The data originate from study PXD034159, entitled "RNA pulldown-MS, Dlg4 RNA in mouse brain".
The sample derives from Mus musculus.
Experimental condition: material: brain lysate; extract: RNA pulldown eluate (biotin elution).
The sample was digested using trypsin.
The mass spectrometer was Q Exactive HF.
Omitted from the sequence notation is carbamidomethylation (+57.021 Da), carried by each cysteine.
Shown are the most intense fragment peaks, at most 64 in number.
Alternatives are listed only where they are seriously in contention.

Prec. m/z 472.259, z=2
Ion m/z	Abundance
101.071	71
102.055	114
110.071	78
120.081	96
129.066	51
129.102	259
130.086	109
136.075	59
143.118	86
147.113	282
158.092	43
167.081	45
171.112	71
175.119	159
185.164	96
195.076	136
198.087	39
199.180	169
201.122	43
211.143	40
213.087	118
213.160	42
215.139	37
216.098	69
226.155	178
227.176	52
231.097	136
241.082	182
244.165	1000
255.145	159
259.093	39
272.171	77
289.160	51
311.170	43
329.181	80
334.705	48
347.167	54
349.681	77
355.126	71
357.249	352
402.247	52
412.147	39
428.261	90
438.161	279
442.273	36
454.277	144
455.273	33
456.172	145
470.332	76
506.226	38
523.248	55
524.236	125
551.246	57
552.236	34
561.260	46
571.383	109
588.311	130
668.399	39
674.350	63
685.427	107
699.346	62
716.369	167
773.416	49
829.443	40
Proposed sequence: EENTILPK
Confidence: very high
Also possible: -
Elemental formula: C41H70N10O15
Calculated monoisotopic mass: 942.5022 Da
Intensity explained: 55%
Organism: Mus musculus
Neutral mass: 942.503 Da
Fragment ions:
147.11	y1
244.17	y2
357.25	y3
470.33	y4
571.38	y5
685.43	y6
259.09	b2
129.10	y1-H2O
130.09	y1-NH3
226.16	y2-H2O
668.40	y6-NH3
334.71	y6-NH3^2+
241.08	b2-H2O
355.13	b3-H2O
456.17	b4-H2O
102.06	a1
231.10	a2
198.09	internal NT-H2O
199.18	internal IL-CO
211.14	internal LP
215.14	internal TI
216.10	internal NT
227.18	internal IL
311.17	internal NTI-H2O
329.18	internal NTI